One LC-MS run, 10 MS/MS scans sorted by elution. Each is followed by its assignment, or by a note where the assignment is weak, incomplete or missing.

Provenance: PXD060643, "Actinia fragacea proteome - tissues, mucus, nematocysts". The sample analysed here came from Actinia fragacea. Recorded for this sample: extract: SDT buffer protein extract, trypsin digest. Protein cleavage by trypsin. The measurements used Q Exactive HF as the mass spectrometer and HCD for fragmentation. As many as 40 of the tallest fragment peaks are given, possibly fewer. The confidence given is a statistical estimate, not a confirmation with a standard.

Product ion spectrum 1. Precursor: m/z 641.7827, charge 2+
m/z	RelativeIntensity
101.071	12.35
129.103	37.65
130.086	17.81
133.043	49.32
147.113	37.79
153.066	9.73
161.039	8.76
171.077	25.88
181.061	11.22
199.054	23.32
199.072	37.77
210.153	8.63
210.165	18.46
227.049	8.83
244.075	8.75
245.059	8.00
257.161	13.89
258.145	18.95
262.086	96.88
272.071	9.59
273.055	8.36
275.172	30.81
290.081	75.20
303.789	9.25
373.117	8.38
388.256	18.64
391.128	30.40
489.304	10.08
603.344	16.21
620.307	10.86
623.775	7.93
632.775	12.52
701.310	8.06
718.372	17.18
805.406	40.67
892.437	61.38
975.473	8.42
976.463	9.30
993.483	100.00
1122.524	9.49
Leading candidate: C(+57.02)ETSSDNTLQK
Estimated confidence: confident
Close rivals: -
Labelled peaks: 993.483 -> y9, 262.086 -> a2, 290.081 -> b2, 892.437 -> y8, 133.043 -> a1, 805.406 -> y7, 147.113 -> y1, 129.103 -> y1-H2O, 275.172 -> y2, 391.128 -> b3, 258.145 -> y2-NH3, 388.256 -> y3, 130.086 -> y1-NH3, 718.372 -> y6, 603.344 -> y5, 257.161 -> y2-H2O, 632.775 -> prec-H2O++, 101.071 -> immonium Q, 489.304 -> y4, 272.071 -> b2-H2O, 1122.524 -> y10, 976.463 -> y9-NH3, 975.473 -> y9-H2O, 373.117 -> b3-H2O

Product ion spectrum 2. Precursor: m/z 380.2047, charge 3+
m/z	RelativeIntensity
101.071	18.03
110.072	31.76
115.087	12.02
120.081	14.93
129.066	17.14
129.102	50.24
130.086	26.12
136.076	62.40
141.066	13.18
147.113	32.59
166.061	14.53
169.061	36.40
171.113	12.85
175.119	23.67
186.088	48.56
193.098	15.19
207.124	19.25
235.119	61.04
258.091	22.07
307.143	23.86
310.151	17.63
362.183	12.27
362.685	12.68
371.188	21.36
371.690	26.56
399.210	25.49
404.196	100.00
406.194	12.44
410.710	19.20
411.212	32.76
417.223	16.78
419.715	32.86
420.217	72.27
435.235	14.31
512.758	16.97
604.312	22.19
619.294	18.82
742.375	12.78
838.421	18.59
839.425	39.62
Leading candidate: LGQPHTVPC(+57.02)K with an M+2 precursor
Estimated confidence: confident
Close rivals: -
Labelled peaks: 404.196 -> y3, 420.217 -> y7++ 13C, 129.102 -> y1-H2O, 839.425 -> y7 13C, 419.715 -> y7++, 411.212 -> y7-H2O++ 13C, 147.113 -> y1, 110.072 -> immonium H, 371.690 -> y6++ 13C, 130.086 -> y1-NH3, 307.143 -> y2, 604.312 -> y5, 371.188 -> y6++, 410.710 -> y7-H2O++, 838.421 -> y7, 101.071 -> immonium Q, 435.235 -> PHTV internal, 171.113 -> b2, 362.685 -> y6-H2O++ 13C, 362.183 -> y6-H2O++

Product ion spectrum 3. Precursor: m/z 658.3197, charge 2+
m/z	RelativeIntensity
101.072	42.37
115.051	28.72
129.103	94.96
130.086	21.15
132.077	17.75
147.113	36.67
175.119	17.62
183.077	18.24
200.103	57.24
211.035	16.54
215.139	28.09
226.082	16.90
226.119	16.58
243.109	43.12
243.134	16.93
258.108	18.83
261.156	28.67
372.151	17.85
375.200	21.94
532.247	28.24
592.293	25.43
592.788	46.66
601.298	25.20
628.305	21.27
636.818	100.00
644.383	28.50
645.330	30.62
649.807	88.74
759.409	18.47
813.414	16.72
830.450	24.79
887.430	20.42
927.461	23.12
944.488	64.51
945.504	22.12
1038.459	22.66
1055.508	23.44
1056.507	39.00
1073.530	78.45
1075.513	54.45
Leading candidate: (+43.01)-AQENADRLNNK
Estimated confidence: probable
Close rivals: -
Labelled peaks: 129.103 -> y1-H2O, 649.807 -> prec-NH3++, 1073.530 -> y9, 944.488 -> y8, 592.788 -> y10-NH3++, 243.109 -> b2, 101.072 -> immonium Q, 1056.507 -> y9-NH3, 147.113 -> y1, 115.051 -> b1, 261.156 -> y2, 644.383 -> y5, 592.293 -> y10-H2O++, 601.298 -> y10++, 830.450 -> y7, 1055.508 -> y9-H2O, 927.461 -> y8-NH3, 1038.459 -> b9-NH3, 375.200 -> y3, 130.086 -> y1-NH3, 258.108 -> QE internal, 759.409 -> y6, 372.151 -> b3, 226.082 -> b2-NH3, 813.414 -> y7-NH3

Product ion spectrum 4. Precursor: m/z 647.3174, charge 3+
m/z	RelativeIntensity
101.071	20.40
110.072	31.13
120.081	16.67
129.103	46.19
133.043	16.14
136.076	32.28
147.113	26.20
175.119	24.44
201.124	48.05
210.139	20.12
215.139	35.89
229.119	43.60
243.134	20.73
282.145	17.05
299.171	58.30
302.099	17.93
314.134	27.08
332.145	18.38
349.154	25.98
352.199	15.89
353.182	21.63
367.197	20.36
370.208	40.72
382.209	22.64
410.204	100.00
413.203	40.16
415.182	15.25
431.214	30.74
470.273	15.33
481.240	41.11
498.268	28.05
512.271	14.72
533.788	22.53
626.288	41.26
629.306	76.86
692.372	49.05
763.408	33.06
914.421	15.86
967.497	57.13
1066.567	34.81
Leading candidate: LQ(+0.98)EVEGIKEDASTNYSR
Estimated confidence: unlikely
Close rivals: -
Labelled peaks: 215.139 -> a2, 136.076 -> immonium Y, 175.119 -> y1, 243.134 -> b2

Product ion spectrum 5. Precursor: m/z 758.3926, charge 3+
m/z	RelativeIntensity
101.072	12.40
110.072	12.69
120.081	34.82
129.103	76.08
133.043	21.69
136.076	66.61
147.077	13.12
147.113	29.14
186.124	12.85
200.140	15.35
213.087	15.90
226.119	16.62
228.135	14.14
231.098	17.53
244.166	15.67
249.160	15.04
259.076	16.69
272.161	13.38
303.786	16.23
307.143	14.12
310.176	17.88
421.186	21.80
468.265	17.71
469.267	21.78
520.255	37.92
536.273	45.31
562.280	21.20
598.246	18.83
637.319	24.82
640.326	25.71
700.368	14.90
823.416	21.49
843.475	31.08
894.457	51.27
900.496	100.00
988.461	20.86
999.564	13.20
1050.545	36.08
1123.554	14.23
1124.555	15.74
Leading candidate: YKRPTFTDNVGVASVTPEYK with an M+1 precursor
Estimated confidence: probable
Close rivals: -
Labelled peaks: 129.103 -> y1-H2O, 136.076 -> immonium Y, 894.457 -> y8, 536.273 -> y4, 1050.545 -> y10, 120.081 -> immonium F, 147.113 -> y1, 640.326 -> b11++, 637.319 -> y5, 823.416 -> y7, 562.280 -> b9++, 310.176 -> y2, 1124.555 -> b9 13C, 1123.554 -> b9, 228.135 -> GVA internal, 147.077 -> y2-NH3++

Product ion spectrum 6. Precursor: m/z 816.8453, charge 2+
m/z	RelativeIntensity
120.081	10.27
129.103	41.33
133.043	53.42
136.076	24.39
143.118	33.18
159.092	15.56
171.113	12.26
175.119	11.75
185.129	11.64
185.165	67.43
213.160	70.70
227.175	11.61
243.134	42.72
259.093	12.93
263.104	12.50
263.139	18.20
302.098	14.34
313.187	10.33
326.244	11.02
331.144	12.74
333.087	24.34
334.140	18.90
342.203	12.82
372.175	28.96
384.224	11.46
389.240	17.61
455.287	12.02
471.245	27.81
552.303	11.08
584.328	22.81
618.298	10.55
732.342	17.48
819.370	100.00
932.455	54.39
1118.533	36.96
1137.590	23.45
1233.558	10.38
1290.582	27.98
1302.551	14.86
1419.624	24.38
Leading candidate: GLC(+57.02)GDYNGEDYKEL
Estimated confidence: probable
Close rivals: -
Labelled peaks: 133.043 -> immonium C(cam), 243.134 -> y2-H2O, 143.118 -> a2, 136.076 -> immonium Y, 389.240 -> y3, 1302.551 -> y11, 331.144 -> b3, 171.113 -> b2, 552.303 -> y4

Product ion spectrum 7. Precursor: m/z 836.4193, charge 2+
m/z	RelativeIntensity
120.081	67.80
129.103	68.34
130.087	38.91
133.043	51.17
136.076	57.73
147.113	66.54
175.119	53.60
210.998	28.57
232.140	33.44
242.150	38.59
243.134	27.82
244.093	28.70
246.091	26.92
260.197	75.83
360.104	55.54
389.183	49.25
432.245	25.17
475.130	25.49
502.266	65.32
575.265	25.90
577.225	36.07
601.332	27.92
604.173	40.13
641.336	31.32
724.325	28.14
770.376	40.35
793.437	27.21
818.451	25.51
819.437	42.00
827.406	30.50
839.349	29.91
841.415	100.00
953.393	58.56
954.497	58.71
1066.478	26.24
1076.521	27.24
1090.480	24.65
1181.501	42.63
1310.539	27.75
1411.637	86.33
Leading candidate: RLNSFGWNTYGDLK with an M+1 precursor
Estimated confidence: probable
Close rivals: -
Labelled peaks: 1411.637 -> b12, 260.197 -> y2, 129.103 -> y1-H2O, 120.081 -> immonium F, 147.113 -> y1, 136.076 -> immonium Y, 130.087 -> y1-NH3, 827.406 -> prec-NH3++, 1076.521 -> b9, 432.245 -> y4

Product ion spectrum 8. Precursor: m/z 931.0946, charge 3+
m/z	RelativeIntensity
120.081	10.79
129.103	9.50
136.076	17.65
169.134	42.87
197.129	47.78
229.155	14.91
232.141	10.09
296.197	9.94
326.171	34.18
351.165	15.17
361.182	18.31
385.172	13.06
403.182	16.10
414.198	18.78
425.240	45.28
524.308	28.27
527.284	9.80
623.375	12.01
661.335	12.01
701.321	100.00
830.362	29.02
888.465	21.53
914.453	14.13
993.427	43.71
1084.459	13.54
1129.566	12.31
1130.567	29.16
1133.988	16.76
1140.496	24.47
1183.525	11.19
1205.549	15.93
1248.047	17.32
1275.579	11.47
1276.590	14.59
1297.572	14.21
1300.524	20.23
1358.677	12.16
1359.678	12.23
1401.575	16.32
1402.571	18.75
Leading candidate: VPVEVVSN(+0.98)KDGTYTC(+57.02)FYEPQDEGR with an M+1 precursor
Estimated confidence: probable
Close rivals: -
Labelled peaks: 701.321 -> y6, 197.129 -> b2, 425.240 -> b4, 993.427 -> y8, 169.134 -> a2, 326.171 -> PVE internal, 830.362 -> y7, 524.308 -> b5, 1140.496 -> y9, 1300.524 -> y10, 1402.571 -> y11 13C, 361.182 -> y3, 136.076 -> immonium Y, 1248.047 -> y21++, 1133.988 -> y19++, 1401.575 -> y11, 351.165 -> y6++, 1297.572 -> y22++, 623.375 -> b6, 1183.525 -> y20++, 120.081 -> immonium F, 232.141 -> y2, 296.197 -> b3

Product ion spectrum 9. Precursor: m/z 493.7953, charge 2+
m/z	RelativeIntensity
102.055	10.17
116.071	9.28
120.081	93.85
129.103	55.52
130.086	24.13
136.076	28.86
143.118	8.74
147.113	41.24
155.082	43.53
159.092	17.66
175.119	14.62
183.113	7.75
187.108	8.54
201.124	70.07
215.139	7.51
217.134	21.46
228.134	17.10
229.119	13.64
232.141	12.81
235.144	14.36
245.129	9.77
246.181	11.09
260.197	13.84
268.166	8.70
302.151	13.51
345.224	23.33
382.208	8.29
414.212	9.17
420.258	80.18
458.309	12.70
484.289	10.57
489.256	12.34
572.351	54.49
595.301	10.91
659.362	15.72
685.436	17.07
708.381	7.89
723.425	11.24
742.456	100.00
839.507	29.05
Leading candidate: FPGINIIGR
Estimated confidence: confident
Close rivals: -
Labelled peaks: 742.456 -> y7, 120.081 -> immonium F, 420.258 -> y8++, 572.351 -> y5, 155.082 -> PG internal, 839.507 -> y8, 345.224 -> y3, 217.134 -> a2, 228.134 -> IN internal, 685.436 -> y6, 175.119 -> y1, 302.151 -> b3, 232.141 -> y2, 458.309 -> y4, 245.129 -> b2, 268.166 -> PGI internal, 382.208 -> PGIN internal

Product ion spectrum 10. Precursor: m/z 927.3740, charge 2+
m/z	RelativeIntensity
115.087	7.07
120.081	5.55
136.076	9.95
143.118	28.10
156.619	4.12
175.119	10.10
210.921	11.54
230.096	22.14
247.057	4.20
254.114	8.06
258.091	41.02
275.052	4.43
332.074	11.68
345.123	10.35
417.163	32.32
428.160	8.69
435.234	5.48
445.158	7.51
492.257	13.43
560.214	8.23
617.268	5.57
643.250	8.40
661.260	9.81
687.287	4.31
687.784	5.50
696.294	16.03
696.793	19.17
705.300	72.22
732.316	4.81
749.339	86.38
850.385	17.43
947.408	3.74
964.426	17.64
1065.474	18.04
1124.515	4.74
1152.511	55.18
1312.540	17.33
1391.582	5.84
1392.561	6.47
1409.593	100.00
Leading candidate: C(+39.99)MGIPC(+57.02)STNTPC(+57.02)GPYR
Estimated confidence: likely
Close rivals: -
Labelled peaks: 1409.593 -> y12, 749.339 -> y6, 705.300 -> y12++, 1152.511 -> y10, 258.091 -> PC(+57.02) internal, 417.163 -> a4, 230.096 -> PC(+57.02)-CO internal, 696.793 -> y12-NH3++, 1065.474 -> y9, 964.426 -> y8, 850.385 -> y7, 1312.540 -> y11, 696.294 -> y12-H2O++, 492.257 -> y4, 332.074 -> b3, 345.123 -> PC(+57.02)S internal, 175.119 -> y1, 136.076 -> immonium Y, 661.260 -> PC(+57.02)STNT internal, 560.214 -> PC(+57.02)STN internal, 445.158 -> b4, 1392.561 -> y12-NH3, 1391.582 -> y12-H2O, 435.234 -> y3, 732.316 -> y6-NH3, 275.052 -> b2, 247.057 -> a2, 947.408 -> y8-NH3